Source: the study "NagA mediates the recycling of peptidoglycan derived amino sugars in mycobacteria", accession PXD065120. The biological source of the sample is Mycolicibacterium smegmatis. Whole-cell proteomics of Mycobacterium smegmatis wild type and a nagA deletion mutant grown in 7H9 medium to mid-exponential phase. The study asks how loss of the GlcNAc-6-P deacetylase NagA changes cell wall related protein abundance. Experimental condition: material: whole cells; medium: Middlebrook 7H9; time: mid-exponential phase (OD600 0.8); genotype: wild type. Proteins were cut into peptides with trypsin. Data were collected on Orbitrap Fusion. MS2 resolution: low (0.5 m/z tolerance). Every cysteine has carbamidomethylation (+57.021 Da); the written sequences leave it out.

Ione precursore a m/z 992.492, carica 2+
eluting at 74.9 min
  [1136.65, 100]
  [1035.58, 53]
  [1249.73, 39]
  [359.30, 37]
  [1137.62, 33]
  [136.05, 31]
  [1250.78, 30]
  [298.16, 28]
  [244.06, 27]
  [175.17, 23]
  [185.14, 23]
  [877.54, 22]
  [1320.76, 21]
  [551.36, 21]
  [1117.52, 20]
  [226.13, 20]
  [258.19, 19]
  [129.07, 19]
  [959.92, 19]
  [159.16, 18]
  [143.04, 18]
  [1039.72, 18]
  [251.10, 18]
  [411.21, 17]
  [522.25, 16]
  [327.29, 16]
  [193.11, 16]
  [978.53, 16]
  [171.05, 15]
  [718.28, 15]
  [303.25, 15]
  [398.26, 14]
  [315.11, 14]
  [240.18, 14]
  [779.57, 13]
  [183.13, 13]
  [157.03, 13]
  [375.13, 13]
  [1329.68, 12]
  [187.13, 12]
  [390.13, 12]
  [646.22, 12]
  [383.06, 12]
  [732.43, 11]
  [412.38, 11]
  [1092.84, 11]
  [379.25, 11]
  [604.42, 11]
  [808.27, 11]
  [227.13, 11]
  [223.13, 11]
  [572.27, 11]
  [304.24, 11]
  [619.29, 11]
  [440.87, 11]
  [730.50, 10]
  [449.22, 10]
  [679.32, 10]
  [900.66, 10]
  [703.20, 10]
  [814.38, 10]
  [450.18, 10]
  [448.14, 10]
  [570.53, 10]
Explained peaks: 175.17: y1 +R | 359.30: y3 +SP | 522.25: y4 +Y | 877.54: y8 | 978.53: y9 +T | 1035.58: y10 +G | 1136.65: y11 +T | 1249.73: y12 +I | 1320.76: y13 +A | 171.05: b2 +GL | 258.19: b3 +S | 240.18: b3-H2O | 136.05: imm(Y) | 1137.62: y11 M+1 | 1250.78: y12 M+1
Peptide matches:
  GLSYQDAITGTGNALYSPR [confident, 99%]
Calculated mass: 1982.9698 Da
Bond coverage: 11 of 18